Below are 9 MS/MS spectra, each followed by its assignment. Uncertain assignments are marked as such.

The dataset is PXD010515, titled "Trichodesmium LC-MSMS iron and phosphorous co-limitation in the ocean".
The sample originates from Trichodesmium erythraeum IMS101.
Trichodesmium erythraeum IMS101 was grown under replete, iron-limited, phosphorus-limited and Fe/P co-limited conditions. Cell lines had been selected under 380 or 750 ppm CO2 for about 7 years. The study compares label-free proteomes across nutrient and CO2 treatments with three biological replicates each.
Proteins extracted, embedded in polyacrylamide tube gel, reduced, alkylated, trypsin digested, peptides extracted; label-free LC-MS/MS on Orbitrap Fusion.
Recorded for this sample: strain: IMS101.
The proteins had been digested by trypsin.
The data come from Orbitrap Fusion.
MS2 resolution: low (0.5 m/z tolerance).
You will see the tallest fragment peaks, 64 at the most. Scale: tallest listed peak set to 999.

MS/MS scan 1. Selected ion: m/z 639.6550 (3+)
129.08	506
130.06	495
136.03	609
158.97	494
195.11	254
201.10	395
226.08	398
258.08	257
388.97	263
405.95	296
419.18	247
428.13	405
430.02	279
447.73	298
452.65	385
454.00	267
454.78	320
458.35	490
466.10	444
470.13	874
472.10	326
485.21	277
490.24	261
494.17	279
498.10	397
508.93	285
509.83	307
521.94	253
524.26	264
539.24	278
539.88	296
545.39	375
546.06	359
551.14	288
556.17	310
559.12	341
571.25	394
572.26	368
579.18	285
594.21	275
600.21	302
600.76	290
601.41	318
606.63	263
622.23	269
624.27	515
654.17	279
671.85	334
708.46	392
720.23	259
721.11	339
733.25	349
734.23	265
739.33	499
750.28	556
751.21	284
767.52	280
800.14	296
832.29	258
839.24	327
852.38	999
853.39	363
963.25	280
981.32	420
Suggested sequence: KHLEQNWELDSAYGVK
Conf.: 90%
Annotated peaks: imm. Y 136.03, imm. W 158.97, y4 466.10, b4-H2O 490.24, b8-H2O++ 524.26, y6 624.27, y7 739.33, b6 750.28, b6 M+1 751.21, y8 852.38, y8 M+1 853.39, y9 981.32

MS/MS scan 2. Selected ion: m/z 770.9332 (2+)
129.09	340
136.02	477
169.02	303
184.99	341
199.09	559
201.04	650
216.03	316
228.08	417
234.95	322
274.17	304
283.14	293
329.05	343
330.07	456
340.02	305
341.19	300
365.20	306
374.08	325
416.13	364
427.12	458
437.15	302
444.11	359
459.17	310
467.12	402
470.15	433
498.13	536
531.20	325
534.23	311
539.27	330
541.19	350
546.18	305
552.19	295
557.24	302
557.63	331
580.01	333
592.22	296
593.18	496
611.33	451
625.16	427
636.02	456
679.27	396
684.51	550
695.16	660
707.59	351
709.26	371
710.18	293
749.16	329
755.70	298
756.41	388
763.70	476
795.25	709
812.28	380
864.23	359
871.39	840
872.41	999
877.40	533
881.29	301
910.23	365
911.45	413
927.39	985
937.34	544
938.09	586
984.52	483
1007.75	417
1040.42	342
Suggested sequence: VETNLLPSLAEINK
Conf.: 90%
Annotated peaks: a2 201.04, b3 330.07, y3 374.08, b4 444.11, b5 557.24, y8 871.39, y9 984.52

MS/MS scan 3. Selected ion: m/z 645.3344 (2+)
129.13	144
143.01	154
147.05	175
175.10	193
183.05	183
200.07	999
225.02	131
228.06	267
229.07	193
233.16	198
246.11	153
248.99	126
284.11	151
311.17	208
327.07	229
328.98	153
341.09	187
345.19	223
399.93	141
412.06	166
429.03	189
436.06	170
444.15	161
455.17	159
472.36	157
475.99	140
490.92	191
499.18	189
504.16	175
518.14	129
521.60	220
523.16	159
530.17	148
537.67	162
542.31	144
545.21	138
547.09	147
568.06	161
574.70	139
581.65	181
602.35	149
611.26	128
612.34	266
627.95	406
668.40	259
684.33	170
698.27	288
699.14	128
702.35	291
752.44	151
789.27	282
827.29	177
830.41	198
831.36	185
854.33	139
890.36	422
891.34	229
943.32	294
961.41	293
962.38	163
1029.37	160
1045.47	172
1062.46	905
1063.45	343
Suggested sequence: NITATSGVWNAR
Conf.: 99%
Annotated peaks: y1 175.10, a2 200.07, b2 228.06, y2 246.11, b3-H2O 311.17, b3 328.98, y6 702.35, y7 789.27, y8 890.36, y8 M+1 891.34, y9 961.41, y9 M+1 962.38, y10-NH3 1045.47, y10 1062.46, y10 M+1 1063.45

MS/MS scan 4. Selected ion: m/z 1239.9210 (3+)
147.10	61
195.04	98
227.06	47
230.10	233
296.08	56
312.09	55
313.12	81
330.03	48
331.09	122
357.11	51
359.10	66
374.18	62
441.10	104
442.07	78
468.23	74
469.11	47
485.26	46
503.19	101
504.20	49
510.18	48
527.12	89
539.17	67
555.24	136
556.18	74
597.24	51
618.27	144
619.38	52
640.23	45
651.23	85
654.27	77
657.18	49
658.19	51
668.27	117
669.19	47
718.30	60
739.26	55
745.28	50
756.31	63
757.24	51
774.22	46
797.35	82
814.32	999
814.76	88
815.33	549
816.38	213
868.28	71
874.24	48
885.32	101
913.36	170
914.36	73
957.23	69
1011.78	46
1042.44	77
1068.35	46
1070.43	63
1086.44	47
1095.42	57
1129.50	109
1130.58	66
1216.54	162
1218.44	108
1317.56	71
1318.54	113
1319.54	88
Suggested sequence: TQTQTDVEAEKSPEIQADVDSQTSSEVPVDENLK
Conf.: 90%
Annotated peaks: y1 147.10, b2 230.10, b3-H2O 313.12, b3 331.09, y3-NH3 357.11, y6++ 359.10, y3 374.18, b4-H2O 441.10, y4-H2O 485.26, y4 503.19, y5 618.27, y5 M+1 619.38, b6-H2O 657.18, b6-NH3 658.19, b7-H2O 756.31, b7 774.22, y7-NH3 797.35, y7 814.32, b8-H2O 885.32, y8 913.36, y8 M+1 914.36, y9 1042.44, b10-NH3 1086.44, y10 1129.50, y10 M+1 1130.58, y11 1216.54, y12 1317.56, b12 1318.54, b12 M+1 1319.54

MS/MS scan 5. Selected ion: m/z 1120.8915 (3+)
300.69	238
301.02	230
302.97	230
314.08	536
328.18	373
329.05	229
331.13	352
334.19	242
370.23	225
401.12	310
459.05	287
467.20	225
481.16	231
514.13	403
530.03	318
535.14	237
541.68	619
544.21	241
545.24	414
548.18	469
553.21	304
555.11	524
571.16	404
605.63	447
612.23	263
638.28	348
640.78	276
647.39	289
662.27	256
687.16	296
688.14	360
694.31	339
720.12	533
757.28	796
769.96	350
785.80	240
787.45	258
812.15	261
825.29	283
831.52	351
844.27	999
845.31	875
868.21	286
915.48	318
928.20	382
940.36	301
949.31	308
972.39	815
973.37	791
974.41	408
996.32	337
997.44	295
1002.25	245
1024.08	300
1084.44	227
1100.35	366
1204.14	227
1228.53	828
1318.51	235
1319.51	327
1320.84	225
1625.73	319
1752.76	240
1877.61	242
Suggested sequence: GTSC[+57.0215]AAPMVTAISALLM[+15.9949]SLQLQQGASPDAEAVR
Conf.: 45%
Alternatives: GTSC[+57.0215]AAPM[+15.9949]VTAISALLMSLQLQQGASPDAEAVR [45%]
Positional isomers that this scan does not fully resolve.
Annotated peaks (first sequence): b5-H2O 459.05, y5 545.24, b6 548.18, y7 757.28, y8 844.27, y9 915.48, y10 972.39, y11 1100.35, y12 1228.53, b14 1318.51

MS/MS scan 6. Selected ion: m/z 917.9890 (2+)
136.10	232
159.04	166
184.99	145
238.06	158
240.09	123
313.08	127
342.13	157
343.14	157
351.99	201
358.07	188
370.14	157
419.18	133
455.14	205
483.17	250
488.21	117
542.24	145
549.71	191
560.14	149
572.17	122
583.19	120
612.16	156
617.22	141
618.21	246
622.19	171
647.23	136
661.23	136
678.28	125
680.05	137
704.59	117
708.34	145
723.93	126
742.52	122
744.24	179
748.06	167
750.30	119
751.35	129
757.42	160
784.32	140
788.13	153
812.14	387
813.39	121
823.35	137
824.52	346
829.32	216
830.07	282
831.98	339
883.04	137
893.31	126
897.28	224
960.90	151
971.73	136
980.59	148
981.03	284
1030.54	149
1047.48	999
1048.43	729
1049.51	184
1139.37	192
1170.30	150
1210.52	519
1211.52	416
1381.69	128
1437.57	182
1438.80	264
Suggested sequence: AAPSAGGLYPAEVYLISR
Conf.: 90%
Annotated peaks: imm. Y 136.10, b3 240.09, y3-NH3 358.07, a5 370.14, b6 455.14, y4 488.21, y6 750.30, b9 788.13, y9-NH3 1030.54, y9 1047.48, y9 M+1 1048.43, y10 1210.52, y10 M+1 1211.52, y13 1437.57

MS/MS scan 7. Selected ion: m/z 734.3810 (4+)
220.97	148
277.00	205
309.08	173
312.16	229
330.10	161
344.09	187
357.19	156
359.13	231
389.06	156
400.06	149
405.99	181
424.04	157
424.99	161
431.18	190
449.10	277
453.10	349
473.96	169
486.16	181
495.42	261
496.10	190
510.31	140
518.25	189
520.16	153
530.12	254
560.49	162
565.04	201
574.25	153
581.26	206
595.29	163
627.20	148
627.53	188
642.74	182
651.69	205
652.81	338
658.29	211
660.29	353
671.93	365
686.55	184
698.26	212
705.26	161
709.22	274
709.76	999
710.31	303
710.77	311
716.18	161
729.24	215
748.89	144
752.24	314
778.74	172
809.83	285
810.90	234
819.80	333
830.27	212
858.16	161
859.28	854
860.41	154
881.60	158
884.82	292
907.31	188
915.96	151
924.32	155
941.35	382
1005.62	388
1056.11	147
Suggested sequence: VPALNTHPVFINDLADLVM[+15.9949]EALDAPSR
Conf.: 90%
Annotated peaks: y3 359.13, b5 495.42, b11++ 595.29, b12++ 652.81, y6 658.29, b13++ 709.76, y7 729.24, b8 830.27, b16++ 859.28, b17++ 915.96, y9 1005.62

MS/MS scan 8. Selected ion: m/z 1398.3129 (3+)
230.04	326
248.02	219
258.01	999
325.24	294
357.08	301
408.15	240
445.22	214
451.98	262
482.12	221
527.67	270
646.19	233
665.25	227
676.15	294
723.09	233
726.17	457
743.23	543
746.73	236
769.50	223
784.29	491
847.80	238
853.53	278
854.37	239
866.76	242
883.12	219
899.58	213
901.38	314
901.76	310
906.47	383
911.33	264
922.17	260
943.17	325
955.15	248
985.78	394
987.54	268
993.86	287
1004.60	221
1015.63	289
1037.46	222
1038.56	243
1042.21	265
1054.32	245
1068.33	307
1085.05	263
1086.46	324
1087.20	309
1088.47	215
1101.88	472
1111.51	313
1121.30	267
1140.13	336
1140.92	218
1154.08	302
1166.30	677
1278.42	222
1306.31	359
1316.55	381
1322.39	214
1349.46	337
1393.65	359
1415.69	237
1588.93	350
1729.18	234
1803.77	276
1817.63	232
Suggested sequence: LAPC[+57.0215]PGSPNC[+57.0215]VSSYSQDVEHGIASLSYDSEPQMAIANLK
Conf.: 60%
Annotated peaks: y4 445.22, b7-H2O 665.25, b16++ 853.53, y25+++ 901.76, y9 985.78, y19++ 1004.60, b10-NH3 1037.46, b10 1054.32, y12 1316.55, b17-NH3 1803.77

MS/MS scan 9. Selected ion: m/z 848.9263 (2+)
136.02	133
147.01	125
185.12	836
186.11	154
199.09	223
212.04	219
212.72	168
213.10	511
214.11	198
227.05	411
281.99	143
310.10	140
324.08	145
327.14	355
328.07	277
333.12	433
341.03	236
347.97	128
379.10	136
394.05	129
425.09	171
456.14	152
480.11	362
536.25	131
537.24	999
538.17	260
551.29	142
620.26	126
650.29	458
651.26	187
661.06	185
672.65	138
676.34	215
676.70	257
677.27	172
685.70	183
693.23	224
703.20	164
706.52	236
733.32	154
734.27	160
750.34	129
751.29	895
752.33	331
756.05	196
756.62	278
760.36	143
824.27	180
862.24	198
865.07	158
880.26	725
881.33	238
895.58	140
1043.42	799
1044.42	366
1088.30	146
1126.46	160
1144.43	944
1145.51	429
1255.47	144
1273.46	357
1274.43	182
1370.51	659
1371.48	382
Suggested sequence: IVNPETYETLGFGEK
Conf.: 99%
Annotated peaks: imm. Y 136.02, y1 147.01, a2 185.12, b2 213.10, b3-NH3 310.10, b3 327.14, y3 333.12, y4 480.11, b5-NH3 536.25, y5 537.24, y5 M+1 538.17, y6 650.29, y6 M+1 651.26, y12++ 685.70, y7-H2O 733.32, y7 751.29, y7 M+1 752.33, y8 880.26, y8 M+1 881.33, y9 1043.42, y9 M+1 1044.42, y10-H2O 1126.46, y10 1144.43, y10 M+1 1145.51, y11-H2O 1255.47, y11 1273.46, y11 M+1 1274.43, y12 1370.51, y12 M+1 1371.48